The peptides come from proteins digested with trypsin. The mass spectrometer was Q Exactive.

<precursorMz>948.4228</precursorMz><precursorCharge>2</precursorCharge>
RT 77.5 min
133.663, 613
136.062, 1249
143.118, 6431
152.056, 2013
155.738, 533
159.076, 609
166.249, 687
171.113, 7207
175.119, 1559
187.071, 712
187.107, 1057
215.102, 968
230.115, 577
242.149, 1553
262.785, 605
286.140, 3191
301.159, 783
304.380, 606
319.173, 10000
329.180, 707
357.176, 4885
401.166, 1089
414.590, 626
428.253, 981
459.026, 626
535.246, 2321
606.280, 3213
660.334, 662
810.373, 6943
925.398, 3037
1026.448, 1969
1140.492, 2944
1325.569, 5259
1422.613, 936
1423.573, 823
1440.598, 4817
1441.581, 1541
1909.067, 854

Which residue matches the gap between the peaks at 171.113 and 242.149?
The gap comes to 71.036. The residue that fits is alanine (A), residue mass 71.037.

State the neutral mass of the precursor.
Result 1894.831 Da; calc: (m/z − 1.00728) × 2.

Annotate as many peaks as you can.
175.119 (y1 +R) | 319.173 (y3 +GS) | 535.246 (y5 +TD) | 606.280 (y6 +A) | 810.373 (y8 +GF) | 925.398 (y9 +D) | 1026.448 (y10 +T) | 1140.492 (y11 +N) | 1325.569 (y13 +GQ) | 1440.598 (y14 +D) | 171.113 (b2 +AV) | 242.149 (b3 +A) | 357.176 (b4 +D) | 301.159 (y3-H2O) | 1423.573 (y14-NH3) | 143.118 (a2) | 329.180 (a4) | 159.076 (internal-AD-CO) | 187.071 (internal-AD) | 187.107 (internal-DV-CO) | 215.102 (internal-DV) | 286.140 (internal-VAD) | 401.166 (internal-ADVD)

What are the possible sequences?
AVADVDGQNTDGFATDGSR
P(correct): 99%

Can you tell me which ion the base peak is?
The annotation at m/z 319.173 is y3, which stands for the last 3 residues (GSR), charge 1+.

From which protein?
Alpha-1,2-mannosidase, putative (AFUB_090260, B0YCI0, Aspergillus fumigatus), residues 61 to 79.

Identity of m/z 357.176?
For m/z 357.176, the assignment is b4: the first 4 residues (AVAD), charge 1+.

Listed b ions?
b2, b3 and b4.